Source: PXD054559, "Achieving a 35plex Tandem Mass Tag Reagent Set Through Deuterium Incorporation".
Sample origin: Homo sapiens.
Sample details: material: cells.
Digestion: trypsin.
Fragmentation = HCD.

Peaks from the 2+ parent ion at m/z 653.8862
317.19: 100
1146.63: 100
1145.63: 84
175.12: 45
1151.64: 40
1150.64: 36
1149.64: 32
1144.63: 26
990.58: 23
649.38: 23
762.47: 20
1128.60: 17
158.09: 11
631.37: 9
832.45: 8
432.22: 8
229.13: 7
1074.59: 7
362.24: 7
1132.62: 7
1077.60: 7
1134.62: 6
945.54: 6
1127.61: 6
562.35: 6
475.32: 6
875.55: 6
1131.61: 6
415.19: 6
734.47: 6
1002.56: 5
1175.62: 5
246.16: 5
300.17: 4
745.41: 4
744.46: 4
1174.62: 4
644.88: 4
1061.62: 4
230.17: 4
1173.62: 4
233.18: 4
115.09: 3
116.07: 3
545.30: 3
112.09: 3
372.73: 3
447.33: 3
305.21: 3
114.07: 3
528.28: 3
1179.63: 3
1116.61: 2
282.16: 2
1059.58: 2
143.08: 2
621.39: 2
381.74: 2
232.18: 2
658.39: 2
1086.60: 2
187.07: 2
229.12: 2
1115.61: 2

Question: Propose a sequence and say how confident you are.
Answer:
1) (tmtpro)-GLSSILDAAR (high)

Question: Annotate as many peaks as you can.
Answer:
- 317.19: y3
- 175.12: y1
- 990.58: b7
- 649.38: b4
- 762.47: b5
- 158.09: y1-NH3
- 631.37: b4-H2O
- 832.45: y8
- 432.22: y4
- 229.13: y2-NH3
- 362.24: b1
- 945.54: y9
- 562.35: b3
- 475.32: b2
- 875.55: b6
- 415.19: y4-NH3
- 734.47: a5
- 246.16: y2
- 300.17: y3-NH3
- 744.46: b5-H2O
- 644.88: p-H2O²⁺
- 1061.62: b8
- 115.09: internal AA-CO
- 545.30: y5
- 112.09: imm(R-NH3)
- 447.33: a2
- 305.21: whole tag
- 528.28: y5-NH3
- 143.08: internal AA
- 621.39: a4
- 658.39: y6
- 187.07: internal DA
- 229.12: internal LD

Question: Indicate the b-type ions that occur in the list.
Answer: b1, b2, b3, b4, b5, b6, b7 and b8.

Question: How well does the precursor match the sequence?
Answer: The error is +0.1 ppm relative to the theoretical m/z of 653.8861.

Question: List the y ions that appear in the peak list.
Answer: y1, y2, y3, y4, y5, y6, y8 and y9.

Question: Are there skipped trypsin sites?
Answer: No.